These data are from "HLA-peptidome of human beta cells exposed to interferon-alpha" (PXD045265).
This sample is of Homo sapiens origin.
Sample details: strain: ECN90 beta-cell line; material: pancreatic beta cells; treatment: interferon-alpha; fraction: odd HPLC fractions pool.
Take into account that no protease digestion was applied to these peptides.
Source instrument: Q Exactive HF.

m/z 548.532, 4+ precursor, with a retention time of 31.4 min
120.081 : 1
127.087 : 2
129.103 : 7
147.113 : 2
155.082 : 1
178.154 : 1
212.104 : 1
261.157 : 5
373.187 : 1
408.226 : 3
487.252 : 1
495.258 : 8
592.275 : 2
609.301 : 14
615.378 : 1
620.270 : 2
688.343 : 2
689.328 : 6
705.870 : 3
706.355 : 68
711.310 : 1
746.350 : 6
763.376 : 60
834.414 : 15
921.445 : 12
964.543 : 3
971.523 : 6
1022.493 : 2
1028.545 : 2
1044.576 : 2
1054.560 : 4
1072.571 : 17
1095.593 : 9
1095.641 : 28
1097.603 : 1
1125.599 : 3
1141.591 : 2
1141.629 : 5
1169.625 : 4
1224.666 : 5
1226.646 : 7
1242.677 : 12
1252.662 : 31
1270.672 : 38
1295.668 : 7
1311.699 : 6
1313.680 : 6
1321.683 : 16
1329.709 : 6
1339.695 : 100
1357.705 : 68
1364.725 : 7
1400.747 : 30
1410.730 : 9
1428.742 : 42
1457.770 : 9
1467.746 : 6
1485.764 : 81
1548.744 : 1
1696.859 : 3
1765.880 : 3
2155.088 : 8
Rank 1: RMKNIGRDTPTSAGPNSFNK
Assignment confidence: secure
Alternative assignments: none
PTMs: none
Intensity explained: 85%
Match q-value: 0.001
From protein: PEST proteolytic signal-containing nuclear protein (PCNP, Q8WW12)
Taxon: Homo sapiens
Observed mass: 2190.099 Da
Stretches of unproven order: R1-I5, G6-D8
Explained peaks: 1339.695 b12-H2O; 1485.764 b14; 1357.705 b12; 706.355 y6; 763.376 y7; 1428.742 b13; 1270.672 b11; 1252.662 b11-H2O; 1400.747 a13; 1072.571 b9; 834.414 y8; 609.301 y5; 921.445 y9; 1242.677 a11; 1457.770 a14; 1410.730 b13-H2O; 495.258 y4; 129.103 y1-H2O; 1329.709 a12; 689.328 y6-NH3; 1467.746 b14-H2O; 971.523 b8; 1141.629 a10; 261.157 y2; 1054.560 b9-H2O; 1169.625 b10; 408.226 y3; 705.870 b13-H2O++; 1765.880 b17-H2O; 1696.859 b16; 1022.493 y10; 592.275 y5-NH3; 127.087 int(GP-CO); 1044.576 a9; 688.343 y6-H2O; 147.113 y1; 212.104 int(PN); 1548.744 y15; 120.081 immonium F; 155.082 int(GP); 373.187 y7-H2O++